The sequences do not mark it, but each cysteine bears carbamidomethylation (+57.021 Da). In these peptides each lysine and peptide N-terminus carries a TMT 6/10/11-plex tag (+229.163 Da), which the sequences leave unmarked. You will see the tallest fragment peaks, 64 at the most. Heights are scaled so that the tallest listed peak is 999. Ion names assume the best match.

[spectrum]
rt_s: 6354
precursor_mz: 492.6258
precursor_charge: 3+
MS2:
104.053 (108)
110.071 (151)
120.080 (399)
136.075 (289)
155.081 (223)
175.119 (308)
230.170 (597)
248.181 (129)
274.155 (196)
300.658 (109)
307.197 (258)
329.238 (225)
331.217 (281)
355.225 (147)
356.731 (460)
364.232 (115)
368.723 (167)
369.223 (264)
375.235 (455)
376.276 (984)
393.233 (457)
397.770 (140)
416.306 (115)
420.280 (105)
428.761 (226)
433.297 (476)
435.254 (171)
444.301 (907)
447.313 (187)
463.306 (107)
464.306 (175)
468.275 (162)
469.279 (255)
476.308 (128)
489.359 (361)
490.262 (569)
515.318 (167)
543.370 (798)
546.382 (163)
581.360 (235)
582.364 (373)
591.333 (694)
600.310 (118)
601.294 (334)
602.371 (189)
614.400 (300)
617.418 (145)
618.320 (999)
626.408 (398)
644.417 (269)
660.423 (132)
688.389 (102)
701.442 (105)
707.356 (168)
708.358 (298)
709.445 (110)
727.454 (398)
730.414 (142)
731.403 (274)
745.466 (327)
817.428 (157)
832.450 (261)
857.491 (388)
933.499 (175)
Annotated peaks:
175.12 → y1 +R
375.24 → y3 +SI
490.26 → y4 +D
618.32 → y5 +Q
731.40 → y6 +L
832.45 → y7 +T
933.50 → y8 +T
331.22 → b1 +T
444.30 → b2 +I
543.37 → b3 +V
644.42 → b4 +T
745.47 → b5 +T
600.31 → y5-H2O
601.29 → y5-NH3
300.66 → y5-H2O^2
626.41 → b4-H2O
727.45 → b5-H2O
416.31 → a2
230.17 → cleaved tag
Best hit: TIVTTLQDSIR
Reliability: 99%
Monoisotopic mass: 1474.8558 Da
Explained intensity: 41%
Backbone bonds with an ion: 9 of 10
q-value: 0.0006
Organism: Felis catus
Measured neutral mass: 1474.856 Da
Residues whose order the peaks leave open: S9-I10

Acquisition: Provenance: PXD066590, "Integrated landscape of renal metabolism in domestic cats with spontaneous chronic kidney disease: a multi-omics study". Biological source: Felis catus. Sample conditions: material: kidney medulla. Protease for the digest: trypsin. Analysis was carried out on Orbitrap Fusion Lumos.